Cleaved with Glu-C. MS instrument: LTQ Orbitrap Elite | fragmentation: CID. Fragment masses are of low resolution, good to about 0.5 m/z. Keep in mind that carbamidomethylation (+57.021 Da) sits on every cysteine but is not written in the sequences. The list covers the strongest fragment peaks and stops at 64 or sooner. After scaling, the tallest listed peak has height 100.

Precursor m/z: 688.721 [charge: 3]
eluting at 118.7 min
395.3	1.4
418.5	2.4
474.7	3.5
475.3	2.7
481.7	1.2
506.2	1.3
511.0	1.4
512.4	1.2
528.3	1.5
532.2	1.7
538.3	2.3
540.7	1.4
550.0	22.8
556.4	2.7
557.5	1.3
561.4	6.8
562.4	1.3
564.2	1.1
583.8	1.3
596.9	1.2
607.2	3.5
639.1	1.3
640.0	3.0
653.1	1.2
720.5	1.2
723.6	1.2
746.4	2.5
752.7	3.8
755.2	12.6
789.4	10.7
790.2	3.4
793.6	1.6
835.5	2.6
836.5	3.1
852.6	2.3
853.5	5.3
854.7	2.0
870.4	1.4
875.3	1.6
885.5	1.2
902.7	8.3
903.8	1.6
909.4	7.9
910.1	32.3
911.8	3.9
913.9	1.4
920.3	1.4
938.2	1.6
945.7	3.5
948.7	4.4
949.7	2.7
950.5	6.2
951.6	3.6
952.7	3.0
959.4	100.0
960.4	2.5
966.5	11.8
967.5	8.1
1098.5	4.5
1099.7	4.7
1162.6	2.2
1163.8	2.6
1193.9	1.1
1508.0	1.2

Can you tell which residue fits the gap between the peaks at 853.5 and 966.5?
The gap comes to 113.0. The residue that fits is leucine or isoleucine (L/I), residue mass 113.1.

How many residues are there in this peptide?
The peptide has 19 residues.

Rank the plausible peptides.
LEAELPVTIPVIIDGKEVE - almost certain, 99%

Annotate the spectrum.
538.3 [b5-18] | 550.0 [y10(2+)] | 556.4 [b5] | 557.5 [b5 iso1] | 561.4 [y5] | 562.4 [y5 iso1] | 755.2 [y14(2+)] | 789.4 [y7] | 790.2 [y7 iso1] | 835.5 [b8-18] | 853.5 [b8] | 902.7 [y8 or y17-18(2+)] | 911.8 [y17(2+)] | 959.4 [b18(2+)] | 966.5 [b9] | 967.5 [b9 iso1] | 1098.5 [y10] | 1162.6 [b11]

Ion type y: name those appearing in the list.
y5, y7, y10, y14 and y17.

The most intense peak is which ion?
The ion observed at m/z 959.4 is b18(2+). It represents the first 18 residues (LEAELPVTIPVIIDGKEV), charge 2+.

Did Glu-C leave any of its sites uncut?
No cut occurred after E2, E4 and E17, so the count is 3.